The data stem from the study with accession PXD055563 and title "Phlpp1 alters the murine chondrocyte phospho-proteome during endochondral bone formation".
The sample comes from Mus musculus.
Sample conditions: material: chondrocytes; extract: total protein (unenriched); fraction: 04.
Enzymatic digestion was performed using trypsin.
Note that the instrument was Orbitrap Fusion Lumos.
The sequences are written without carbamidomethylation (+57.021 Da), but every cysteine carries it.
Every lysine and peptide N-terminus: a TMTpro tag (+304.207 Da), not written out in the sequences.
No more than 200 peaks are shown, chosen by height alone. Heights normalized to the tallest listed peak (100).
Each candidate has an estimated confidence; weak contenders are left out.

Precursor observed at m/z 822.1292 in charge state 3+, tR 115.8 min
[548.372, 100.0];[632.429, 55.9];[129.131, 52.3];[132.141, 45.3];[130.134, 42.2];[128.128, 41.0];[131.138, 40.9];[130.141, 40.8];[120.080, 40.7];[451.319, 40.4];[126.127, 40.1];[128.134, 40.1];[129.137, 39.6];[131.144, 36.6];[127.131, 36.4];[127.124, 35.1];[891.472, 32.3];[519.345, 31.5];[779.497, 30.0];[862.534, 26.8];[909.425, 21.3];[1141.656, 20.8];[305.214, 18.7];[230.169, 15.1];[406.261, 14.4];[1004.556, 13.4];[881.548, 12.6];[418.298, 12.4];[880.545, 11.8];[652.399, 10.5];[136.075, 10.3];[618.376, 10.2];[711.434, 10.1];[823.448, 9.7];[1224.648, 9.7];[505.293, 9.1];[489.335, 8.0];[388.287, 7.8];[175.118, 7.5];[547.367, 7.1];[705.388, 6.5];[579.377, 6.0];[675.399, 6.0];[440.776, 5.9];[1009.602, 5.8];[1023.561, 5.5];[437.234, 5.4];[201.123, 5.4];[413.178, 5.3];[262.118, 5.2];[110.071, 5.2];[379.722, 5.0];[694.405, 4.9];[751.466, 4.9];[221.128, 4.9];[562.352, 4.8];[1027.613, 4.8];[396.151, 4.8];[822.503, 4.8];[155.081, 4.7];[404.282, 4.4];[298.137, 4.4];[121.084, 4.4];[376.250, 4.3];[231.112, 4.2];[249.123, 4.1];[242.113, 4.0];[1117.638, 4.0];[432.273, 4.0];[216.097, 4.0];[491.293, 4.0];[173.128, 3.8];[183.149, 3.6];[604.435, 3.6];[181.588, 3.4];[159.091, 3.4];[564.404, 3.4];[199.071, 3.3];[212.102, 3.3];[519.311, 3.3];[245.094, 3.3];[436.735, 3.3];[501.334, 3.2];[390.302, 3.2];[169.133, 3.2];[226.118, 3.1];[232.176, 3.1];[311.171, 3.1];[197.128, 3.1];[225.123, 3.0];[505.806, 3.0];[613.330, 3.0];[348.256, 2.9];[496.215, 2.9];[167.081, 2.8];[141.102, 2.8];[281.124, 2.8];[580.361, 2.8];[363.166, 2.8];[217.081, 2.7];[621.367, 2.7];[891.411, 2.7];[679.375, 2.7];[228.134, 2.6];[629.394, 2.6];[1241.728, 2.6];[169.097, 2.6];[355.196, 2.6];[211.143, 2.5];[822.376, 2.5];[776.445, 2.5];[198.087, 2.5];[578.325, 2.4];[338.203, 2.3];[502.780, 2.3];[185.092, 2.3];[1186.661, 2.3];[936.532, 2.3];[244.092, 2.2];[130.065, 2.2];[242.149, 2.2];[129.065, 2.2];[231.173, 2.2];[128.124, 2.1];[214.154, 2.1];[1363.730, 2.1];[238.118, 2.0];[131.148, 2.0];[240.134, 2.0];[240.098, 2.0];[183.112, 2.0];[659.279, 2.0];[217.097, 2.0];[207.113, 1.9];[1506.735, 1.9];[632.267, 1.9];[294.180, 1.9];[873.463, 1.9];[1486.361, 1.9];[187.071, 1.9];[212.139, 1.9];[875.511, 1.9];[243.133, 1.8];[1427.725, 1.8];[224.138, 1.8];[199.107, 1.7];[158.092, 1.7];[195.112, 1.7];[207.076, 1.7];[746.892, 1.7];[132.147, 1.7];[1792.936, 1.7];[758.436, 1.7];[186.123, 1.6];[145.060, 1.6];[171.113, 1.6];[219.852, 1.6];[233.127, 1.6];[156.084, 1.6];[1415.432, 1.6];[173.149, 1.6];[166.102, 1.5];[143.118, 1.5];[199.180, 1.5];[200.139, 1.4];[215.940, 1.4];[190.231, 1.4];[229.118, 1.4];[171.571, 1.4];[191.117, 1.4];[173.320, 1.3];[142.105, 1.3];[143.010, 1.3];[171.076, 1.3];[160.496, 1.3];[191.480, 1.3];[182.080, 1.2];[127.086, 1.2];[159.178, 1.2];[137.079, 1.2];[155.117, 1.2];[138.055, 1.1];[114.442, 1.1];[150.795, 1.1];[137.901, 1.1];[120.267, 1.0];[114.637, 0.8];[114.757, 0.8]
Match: TLLFTFNVPGSGNTYPK
Assignment confidence: very strong
Modifications: only the fixed ones
Elemental formula: C103[13C]14H180N22[15N]4O31
Error: -0.0 ppm
Intensity explained: 68%
Cleavages seen: 11 of 16
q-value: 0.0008
From protein: PAT complex subunit CCDC47 (Ccdc47, Q9D024)
Protein's organism: Mus musculus
Measured neutral mass: 2463.366 Da
Order taken from the database: P9-T14
Marked peaks: 120.080: imm(F); 121.084: imm(F) isotope; 126.127: reporter ion; 127.086: internal-PG-CO; 127.124: reporter ion; 127.131: reporter ion; 128.124: reporter ion; 128.128: reporter ion; 128.134: reporter ion; 129.131: reporter ion; 129.137: reporter ion; 130.134: reporter ion; 130.141: reporter ion; 131.138: reporter ion; 131.144: reporter ion; 131.148: reporter ion; 132.141: reporter ion; 132.147: reporter ion; 136.075: imm(Y); 137.079: imm(Y) isotope; 145.060: internal-GS; 155.081: internal-PG; 169.133: internal-VP-CO; 197.128: internal-VP; 198.087: internal-NT-H2O; 216.097: internal-NT; 221.128: internal-FT-CO; 231.112: internal-FT-H2O; 242.113: internal-PGS; 249.123: internal-FT; 262.118: internal-FN; 305.214: whole tag; 311.171: internal-NVP; 363.166: internal-TFN; 406.261: b1; 413.178: internal-PGSGN; 451.319: y1; 501.334: b2-H2O; 519.345: b2; 548.372: y2; 604.435: a3; 632.429: b3; 694.405: y3-NH3; 711.434: y3; 779.497: b4; 862.534: b5-H2O; 880.545: b5; 881.548: b5 isotope; 1009.602: b6-H2O; 1027.613: b6; 1141.656: b7; 1224.648: y9